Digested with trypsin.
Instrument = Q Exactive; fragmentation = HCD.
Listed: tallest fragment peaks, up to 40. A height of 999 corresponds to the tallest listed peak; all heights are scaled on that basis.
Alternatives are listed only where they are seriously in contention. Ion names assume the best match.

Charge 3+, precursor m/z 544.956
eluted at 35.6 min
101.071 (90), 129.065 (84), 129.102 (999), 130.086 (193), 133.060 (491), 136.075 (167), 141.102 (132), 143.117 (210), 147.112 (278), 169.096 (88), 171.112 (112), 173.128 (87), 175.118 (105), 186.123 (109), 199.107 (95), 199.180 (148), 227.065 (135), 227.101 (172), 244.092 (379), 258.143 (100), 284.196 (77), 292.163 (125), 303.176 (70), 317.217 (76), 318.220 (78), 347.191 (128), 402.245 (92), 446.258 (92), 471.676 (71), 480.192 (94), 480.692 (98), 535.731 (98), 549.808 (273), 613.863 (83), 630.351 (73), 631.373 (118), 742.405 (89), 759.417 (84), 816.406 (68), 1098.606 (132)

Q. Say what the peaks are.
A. y1 147.11; y3 347.19; y4 446.26; y5 631.37; y9 1098.61; y9^2 549.81; y12^2 759.42; b2 244.09; y1-H2O 129.10; y1-NH3 130.09; y2-H2O 258.14; y6-NH3 742.41; b2-NH3 227.07; imm. Q 101.07; imm. Y 136.08

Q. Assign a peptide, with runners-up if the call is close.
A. DQYKPEIQK(cam)VAEK
Confidence: high

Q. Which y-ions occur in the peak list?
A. y1, y3, y4, y5, y9 and y12.

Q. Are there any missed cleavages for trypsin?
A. None.

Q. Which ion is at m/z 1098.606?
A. Peak at m/z 1098.606, assigned y9: the last 9 residues (PEIQKVAEK), charge 1+.

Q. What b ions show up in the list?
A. b2.